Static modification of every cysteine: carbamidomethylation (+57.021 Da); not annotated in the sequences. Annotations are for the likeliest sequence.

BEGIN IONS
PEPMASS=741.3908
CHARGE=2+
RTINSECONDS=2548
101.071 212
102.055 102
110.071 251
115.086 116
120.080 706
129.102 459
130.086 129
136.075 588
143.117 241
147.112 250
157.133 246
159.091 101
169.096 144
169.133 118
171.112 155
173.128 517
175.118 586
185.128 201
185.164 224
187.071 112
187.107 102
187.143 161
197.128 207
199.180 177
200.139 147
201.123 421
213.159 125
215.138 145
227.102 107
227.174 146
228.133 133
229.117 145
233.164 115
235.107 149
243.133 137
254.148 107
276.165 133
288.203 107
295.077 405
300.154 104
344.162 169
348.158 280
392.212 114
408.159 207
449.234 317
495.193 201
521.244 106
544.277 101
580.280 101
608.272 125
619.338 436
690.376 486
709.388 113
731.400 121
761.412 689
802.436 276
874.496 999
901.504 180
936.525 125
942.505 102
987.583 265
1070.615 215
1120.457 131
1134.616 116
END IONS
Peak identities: y10 at 874.50 | y9 at 761.41 | a2 at 173.13 | y8 at 690.38 | y1-H2O at 129.10 | y7 at 619.34 | b2 at 201.12 | y5 at 449.23 | b3 at 348.16 | y11 at 987.58 | y1 at 147.11 | y12-CH4SO at 1070.62 | internal IM[Oxidation]M[Oxidation] at 408.16 | b4 at 495.19 | internal GLG at 228.13 | y1-NH3 at 130.09 | b5 at 608.27 | y12 at 1134.62 | y4 at 392.21 | parent-CH4SO++ at 709.39 | internal IM[Oxidation]M[Oxidation]I at 521.24 | b5-CH4SO at 544.28 | a5 at 580.28
Leading candidate: SIM[Oxidation]M[Oxidation]ILAAGLGTGSK - 99%
Modified residues: oxidation on M3 and oxidation on M4 | Molecular formula: C62H112N16O21S2 | Calculated monoisotopic mass: 1480.7629 Da | Precursor error: +2.8 ppm | Explained intensity: 46% | Cleavages seen: 10 of 14 | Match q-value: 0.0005

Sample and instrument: Sample conditions: organism: Homo sapiens; material: ancient dental calculus; protein fraction: insoluble (GuHCl). The proteins underwent trypsin digestion.